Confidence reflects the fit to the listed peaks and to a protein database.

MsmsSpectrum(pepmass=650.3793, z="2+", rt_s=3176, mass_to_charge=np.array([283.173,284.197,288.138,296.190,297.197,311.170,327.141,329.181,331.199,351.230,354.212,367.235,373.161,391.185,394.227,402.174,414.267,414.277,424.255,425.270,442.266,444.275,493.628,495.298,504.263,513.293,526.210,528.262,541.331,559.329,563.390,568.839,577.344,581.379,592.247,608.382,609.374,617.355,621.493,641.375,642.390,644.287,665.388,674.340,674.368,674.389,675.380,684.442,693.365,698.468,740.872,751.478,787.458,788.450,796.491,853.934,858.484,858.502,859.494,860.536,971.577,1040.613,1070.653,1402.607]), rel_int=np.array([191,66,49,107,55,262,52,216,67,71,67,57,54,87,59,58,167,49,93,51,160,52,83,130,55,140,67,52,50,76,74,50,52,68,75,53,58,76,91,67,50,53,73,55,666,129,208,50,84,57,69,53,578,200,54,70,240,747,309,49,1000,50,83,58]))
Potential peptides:
#1 AGTVLALGLIEDK (prob. 0.99)
Error: -0.4 ppm; Explained intensity: 55%; Backbone bonds with an ion: 8 of 12; Protein match: CN hydrolase domain-containing protein (NEF87_002976, A0ABY6HT45); Residues: 116-128; Measured neutral mass: 1298.744 Da; Order not shown by the fragments: A1-T3, E11-K13
Peak labels: 284.197 int. VLA, 311.170 b4-H2O, 329.181 b4, 391.185 y3, 394.227 y7^2, 424.255 b5-H2O, 442.266 b5, 495.298 b6-H2O, 504.263 y4, 577.344 y11-H2O^2, 608.382 b7-H2O, 617.355 y5, 641.375 parent-H2O^2, 665.388 b8-H2O, 674.368 y6, 787.458 y7, 796.491 b9, 858.502 y8, 971.577 y9, 1070.653 y10

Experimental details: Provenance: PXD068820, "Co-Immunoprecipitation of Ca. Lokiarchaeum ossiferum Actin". The sample under study is from Candidatus Lokiarchaeum ossiferum. Sample details: material: formaldehyde-crosslinked cell lysate; treatment: anti-Lokiactin antibody pull-down; extract: immunoprecipitation, on-bead digest. The digest was prepared with trypsin. Measured on timsTOF HT.